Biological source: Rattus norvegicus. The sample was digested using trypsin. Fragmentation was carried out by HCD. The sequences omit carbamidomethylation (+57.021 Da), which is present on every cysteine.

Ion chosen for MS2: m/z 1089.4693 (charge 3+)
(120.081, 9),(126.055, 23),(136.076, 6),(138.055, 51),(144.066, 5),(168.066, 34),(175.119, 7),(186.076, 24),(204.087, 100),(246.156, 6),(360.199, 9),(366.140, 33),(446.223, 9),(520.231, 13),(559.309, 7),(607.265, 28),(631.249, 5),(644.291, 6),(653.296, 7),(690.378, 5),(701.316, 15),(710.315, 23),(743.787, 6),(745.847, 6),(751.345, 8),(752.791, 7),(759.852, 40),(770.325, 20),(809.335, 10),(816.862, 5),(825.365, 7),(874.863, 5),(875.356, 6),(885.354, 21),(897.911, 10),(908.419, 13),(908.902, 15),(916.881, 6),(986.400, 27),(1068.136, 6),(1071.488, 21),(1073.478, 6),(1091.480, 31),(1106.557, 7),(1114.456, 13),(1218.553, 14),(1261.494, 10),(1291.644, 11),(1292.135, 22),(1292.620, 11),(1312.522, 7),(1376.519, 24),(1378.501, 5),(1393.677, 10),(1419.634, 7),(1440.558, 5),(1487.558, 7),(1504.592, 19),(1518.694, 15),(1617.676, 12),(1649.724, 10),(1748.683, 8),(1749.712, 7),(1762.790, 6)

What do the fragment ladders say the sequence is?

From precursor m/z 1089.4693 and charge 3+, the neutral mass comes to 3265.386 Da.

The y-ion series, read from the C-terminus, with a start of 19.018 (water plus a proton):
y1 175.119: +156.101 = R
y2 246.156: +71.037 = A
y3 360.199: +114.043 = N
y4 520.231: +160.032 = C(+57.02)
y5 607.265: +87.034 = S
y6 770.325: +163.060 = Y
y7 885.354: +115.029 = D
y8 986.400: +101.046 = T
y9 1114.456: +128.056 = Q
y10 1261.494: +147.038 = M(+15.99)
y11 1376.519: +115.025 = D
y12 1504.592: +128.073 = Q
y13 1617.676: +113.084 = L/I
Subtracting the last y ion from MH+: 1648.72 = an unread stretch

b ladder as read from the N-terminus, with a proton (1.007) as the base:
b? 908.419: +907.412 = an unread stretch
b? 1071.488: +163.069 = Y
b? 1218.553: +147.065 = F
b? 1419.634: +201.081 = a mass that would fit N + S
b? 1518.694: +99.060 = V
b? 1649.724: +131.030 = M

Combined: [907.412]YF[201.081]VMLQDM(+15.99)QTDYSCNAR. These steps give only the mass of each gap. Read L as L or I.

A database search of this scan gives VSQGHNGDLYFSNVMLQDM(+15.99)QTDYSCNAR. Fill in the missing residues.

Gap 907.412 -> VSQGHNGDL (907.415)
Gap 201.081 -> SN (201.075)
Peptide mass: 3265.386 Da (calculated).

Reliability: very high, 99%
Peak assignments:
* 759.852 = b14++
* 607.265 = y5
* 986.400 = y8
* 1376.519 = y11
* 710.315 = b13++
* 885.354 = y7
* 1071.488 = b10
* 770.325 = y6
* 1504.592 = y12
* 701.316 = b13-H2O++
* 1518.694 = b14
* 1218.553 = b11
* 908.419 = b9
* 1114.456 = y9
* 520.231 = y4
* 1617.676 = y13
* 1649.724 = b15
* 809.335 = y13++
* 1261.494 = y10
* 360.199 = y3
* 120.081 = immonium F
* 1748.683 = y14
* 751.345 = b14-NH3++
* 825.365 = b15++
* 1419.634 = b13
* 752.791 = y12++
* 175.119 = y1
* 1487.558 = y12-NH3
* 1312.522 = y11-CH4SO
* 653.296 = b12++
* 136.076 = immonium Y
* 246.156 = y2
* 644.291 = b12-H2O++
* 1068.136 = precursor-CH4SO+++
* 743.787 = y12-H2O++
* 874.863 = y14++
* 816.862 = b15-NH3++
* 631.249 = y10++